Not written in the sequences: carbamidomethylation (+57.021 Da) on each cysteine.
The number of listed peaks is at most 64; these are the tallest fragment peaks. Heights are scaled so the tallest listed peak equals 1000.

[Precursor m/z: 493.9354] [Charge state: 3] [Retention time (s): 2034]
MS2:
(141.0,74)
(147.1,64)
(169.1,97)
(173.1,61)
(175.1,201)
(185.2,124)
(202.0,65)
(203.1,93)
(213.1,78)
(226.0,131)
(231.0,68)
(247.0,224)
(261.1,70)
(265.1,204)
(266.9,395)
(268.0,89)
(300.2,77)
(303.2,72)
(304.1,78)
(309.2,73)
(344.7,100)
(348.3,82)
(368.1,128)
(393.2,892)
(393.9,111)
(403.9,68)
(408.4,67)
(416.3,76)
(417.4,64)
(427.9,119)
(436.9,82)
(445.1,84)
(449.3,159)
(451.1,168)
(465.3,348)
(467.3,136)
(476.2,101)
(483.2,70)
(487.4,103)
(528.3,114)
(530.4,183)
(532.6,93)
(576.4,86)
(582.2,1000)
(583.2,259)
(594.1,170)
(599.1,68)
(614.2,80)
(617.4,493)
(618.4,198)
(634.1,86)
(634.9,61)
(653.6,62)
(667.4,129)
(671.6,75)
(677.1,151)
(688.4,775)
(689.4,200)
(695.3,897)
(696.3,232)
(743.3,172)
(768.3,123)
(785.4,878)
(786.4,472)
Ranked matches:
* HETVDIPASNIKR (99%)
Elemental formula: C63H106N20O21
Matched intensity: 62%
Bond coverage: 10 of 12
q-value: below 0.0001
Protein match: Small ribosomal subunit protein uS8 (rpsH, D6GQ58)
Protein's organism: Filifactor alocis
Annotation:
y1	175.1
b2	266.9
y2	303.2
y5^2	309.2
y6^2	344.7
b6^2	348.3
b3	368.1
y7^2	393.2
y3	416.3
b9^2	476.2
y4	530.4
b5	582.2
b5+i	583.2
y5	617.4
y5+i	618.4
y6	688.4
y6+i	689.4
b6	695.3
b6+i	696.3
y7	785.4
y7+i	786.4

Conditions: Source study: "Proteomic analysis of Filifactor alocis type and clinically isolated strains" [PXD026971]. The sample material stems from Filifactor alocis. Sample conditions: material: cells; medium: fastidious anaerobe agar; time: 3 days; extract: tryptic digest (PreOmics iST). The protease used was trypsin. Data were collected with HCD fragmentation on Orbitrap Fusion. MS2 resolution: low (0.5 m/z tolerance).